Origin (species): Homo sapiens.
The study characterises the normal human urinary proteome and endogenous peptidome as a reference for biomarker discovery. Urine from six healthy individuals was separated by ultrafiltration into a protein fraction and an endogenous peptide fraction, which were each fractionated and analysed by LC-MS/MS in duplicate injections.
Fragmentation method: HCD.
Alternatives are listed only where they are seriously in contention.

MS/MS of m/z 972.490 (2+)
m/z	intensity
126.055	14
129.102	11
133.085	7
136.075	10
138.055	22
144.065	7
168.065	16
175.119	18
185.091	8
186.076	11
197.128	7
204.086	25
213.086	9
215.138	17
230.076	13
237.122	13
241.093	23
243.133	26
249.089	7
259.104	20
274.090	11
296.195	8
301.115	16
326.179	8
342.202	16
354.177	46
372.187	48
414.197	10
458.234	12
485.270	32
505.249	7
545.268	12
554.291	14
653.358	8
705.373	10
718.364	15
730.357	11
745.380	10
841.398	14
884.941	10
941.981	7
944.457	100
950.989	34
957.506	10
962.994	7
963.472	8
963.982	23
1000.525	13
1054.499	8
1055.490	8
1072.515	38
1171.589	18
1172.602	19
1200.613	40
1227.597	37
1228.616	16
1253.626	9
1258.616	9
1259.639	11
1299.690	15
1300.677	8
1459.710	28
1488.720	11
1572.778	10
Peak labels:
y1: 175.12
y4: 505.25
y7: 718.36
y9: 944.46
y10: 1072.52
y11: 1200.61
y12: 1299.69
y13: 1459.71
y13 2+: 730.36
y14: 1572.78
b3: 259.10
b4: 372.19
b5: 485.27
b9: 1000.53
y10-H2O: 1054.50
y10-NH3: 1055.49
b3-H2O: 241.09
b4-H2O: 354.18
precursor-H2O 2+: 963.47
precursor-NH3 2+: 963.98
Top hit: (carb)-GASLLC(cam)VKQPEGGVGWSR
Conf.: very high, 99%
Alternatives: none in contention
Modified residues: carbamylation on the N-terminus and carbamidomethylation on C6 | Calculated monoisotopic mass: 1942.9683 Da | Protein: Endosialin (CD248, Q9HCU0) | Residues: 208-225 | Protein's organism: Homo sapiens | Neutral mass: 1942.965 Da | Order taken from the database: G1-S3, P10-E11, G12-V14, G15-S17